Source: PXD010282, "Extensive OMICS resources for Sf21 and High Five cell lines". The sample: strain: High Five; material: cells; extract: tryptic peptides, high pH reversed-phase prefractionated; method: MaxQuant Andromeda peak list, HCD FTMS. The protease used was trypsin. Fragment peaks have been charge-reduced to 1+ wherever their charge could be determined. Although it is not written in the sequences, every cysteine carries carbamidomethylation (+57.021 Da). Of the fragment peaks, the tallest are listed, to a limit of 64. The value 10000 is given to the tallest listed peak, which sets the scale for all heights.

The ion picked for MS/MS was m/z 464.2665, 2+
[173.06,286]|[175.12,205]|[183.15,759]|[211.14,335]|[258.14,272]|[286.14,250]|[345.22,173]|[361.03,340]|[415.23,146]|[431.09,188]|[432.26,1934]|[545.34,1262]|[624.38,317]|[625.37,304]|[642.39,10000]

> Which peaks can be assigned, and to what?
ion	m/z
y1	175.12
y3	345.22
y4	432.26
y5	545.34
y6	642.39
b2	173.06
b3	286.14
y4-NH3	415.23
y6-H2O	624.38
y6-NH3	625.37
a3	258.14
int LP-CO	183.15
int LP	211.14

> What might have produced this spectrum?
DGLPLSGLR (almost certain, 99%)

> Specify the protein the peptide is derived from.
Cyclin-dependent kinase 10 (LOC118272418, A0A9R0D8Z7, Spodoptera frugiperda), residues 90 to 98 (shared; other genes: 2).

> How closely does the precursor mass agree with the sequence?
Calculation gives m/z 464.2665, hence an error of -0.1 ppm.

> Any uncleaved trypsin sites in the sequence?
No.